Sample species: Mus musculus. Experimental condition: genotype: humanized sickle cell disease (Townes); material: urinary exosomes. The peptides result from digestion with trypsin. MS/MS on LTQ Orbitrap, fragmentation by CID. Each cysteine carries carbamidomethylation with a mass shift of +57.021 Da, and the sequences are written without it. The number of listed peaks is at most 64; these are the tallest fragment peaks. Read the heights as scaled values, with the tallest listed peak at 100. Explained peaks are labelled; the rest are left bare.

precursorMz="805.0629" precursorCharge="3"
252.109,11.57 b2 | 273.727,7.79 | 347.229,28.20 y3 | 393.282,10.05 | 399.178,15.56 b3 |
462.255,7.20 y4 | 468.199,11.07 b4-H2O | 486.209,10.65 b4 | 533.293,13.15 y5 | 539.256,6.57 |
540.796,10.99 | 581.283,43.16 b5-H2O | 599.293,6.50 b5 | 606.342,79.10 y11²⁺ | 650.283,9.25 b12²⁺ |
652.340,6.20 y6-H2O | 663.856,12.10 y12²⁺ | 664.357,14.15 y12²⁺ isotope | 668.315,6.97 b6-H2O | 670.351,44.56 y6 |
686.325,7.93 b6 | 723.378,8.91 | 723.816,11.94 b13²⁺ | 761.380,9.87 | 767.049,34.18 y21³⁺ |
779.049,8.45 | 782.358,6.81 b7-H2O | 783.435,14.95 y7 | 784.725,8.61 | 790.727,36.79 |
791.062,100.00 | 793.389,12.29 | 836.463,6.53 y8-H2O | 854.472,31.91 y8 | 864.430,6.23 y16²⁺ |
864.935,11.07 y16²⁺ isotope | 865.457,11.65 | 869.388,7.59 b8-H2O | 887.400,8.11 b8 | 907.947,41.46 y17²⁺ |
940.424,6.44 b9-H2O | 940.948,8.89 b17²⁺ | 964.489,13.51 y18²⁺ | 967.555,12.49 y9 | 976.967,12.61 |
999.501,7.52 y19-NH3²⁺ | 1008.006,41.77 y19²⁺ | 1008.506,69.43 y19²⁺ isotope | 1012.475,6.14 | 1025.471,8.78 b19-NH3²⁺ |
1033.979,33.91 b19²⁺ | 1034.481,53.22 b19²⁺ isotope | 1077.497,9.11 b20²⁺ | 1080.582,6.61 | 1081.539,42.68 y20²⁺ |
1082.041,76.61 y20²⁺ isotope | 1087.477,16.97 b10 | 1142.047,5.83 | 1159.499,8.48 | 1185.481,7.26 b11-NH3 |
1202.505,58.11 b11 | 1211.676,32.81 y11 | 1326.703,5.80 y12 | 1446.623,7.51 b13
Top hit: (carb)-AHFSISNSAEDPFIAIHADSKL (confidence 80%)